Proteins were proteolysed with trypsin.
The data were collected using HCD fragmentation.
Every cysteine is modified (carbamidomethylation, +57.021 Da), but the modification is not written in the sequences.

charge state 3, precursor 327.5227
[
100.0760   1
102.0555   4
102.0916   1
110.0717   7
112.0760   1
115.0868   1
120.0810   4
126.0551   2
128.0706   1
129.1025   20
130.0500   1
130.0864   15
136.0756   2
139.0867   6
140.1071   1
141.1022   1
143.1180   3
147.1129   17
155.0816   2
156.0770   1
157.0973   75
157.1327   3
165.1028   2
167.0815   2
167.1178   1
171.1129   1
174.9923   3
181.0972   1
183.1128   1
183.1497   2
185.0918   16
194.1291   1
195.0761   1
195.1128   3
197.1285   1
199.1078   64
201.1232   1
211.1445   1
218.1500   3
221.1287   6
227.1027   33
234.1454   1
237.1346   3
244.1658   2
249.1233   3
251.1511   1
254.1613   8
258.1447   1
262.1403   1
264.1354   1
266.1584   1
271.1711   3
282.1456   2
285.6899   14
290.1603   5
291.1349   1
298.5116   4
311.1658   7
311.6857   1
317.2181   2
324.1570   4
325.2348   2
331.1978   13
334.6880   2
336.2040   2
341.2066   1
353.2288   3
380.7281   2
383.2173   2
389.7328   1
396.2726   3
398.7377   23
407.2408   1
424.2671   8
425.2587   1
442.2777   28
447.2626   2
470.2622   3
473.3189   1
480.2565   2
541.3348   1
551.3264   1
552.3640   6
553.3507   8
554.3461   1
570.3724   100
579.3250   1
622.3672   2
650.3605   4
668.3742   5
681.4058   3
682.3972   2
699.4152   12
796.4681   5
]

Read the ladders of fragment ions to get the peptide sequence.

The neutral mass of the precursor (m/z 327.5227, 3+) is 979.546 Da.

The y ions, taken from the C-terminus, build up from water plus a proton (19.018):
y1 147.1129: +128.0951 = K
y2 218.1500: +71.0371 = A
y3 317.2181: +99.0681 = V
y4 473.3189: +156.1008 = R
y5 570.3724: +97.0535 = P
y6 699.4152: +129.0428 = E
y7 796.4681: +97.0529 = P
Whole peptide (MH+) minus the last y ion: 184.09 = a gap that fits P + S (order open)

The b series is read from the N-terminus and starts from a proton (1.007):
b2 185.0918: +184.0845 = a gap that fits P + S (order open)
b3 282.1456: +97.0538 = P

Partial sequence: {184.0845}PEPRVAK.

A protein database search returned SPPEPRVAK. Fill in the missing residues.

The gap of 184.0845 is SP, calculated 184.085.
The whole peptide comes to 979.545 Da, against 979.546 measured.

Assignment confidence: almost certain, 99%
Peak identities:
- 147.1129: y1 +K
- 218.1500: y2 +A
- 317.2181: y3 +V
- 473.3189: y4 +R
- 570.3724: y5 +P
- 285.6899: y5++
- 699.4152: y6 +E
- 796.4681: y7 +P
- 398.7377: y7++
- 266.1584: y7+++
- 447.2626: y8++ +P
- 298.5116: y8+++
- 185.0918: b2 +SP
- 282.1456: b3 +P
- 129.1025: y1-H2O
- 130.0864: y1-NH3
- 201.1232: y2-NH3
- 553.3507: y5-NH3
- 681.4058: y6-H2O
- 341.2066: y6-H2O++
- 389.7328: y7-H2O++
- 167.0815: b2-H2O
- 264.1354: b3-H2O
- 157.0973: a2
- 143.1180: internal VA-CO
- 167.1178: internal PP-CO
- 171.1129: internal VA
- 195.1128: internal PP
- 199.1078: internal PE-CO
- 227.1027: internal PE
- 254.1613: internal PR
- 324.1570: internal PPE
- 353.2288: internal PRV
- 424.2671: internal PRVA
- 480.2565: internal PEPR
- 579.3250: internal PEPRV
- 650.3605: internal PEPRVA
- 102.0555: immonium E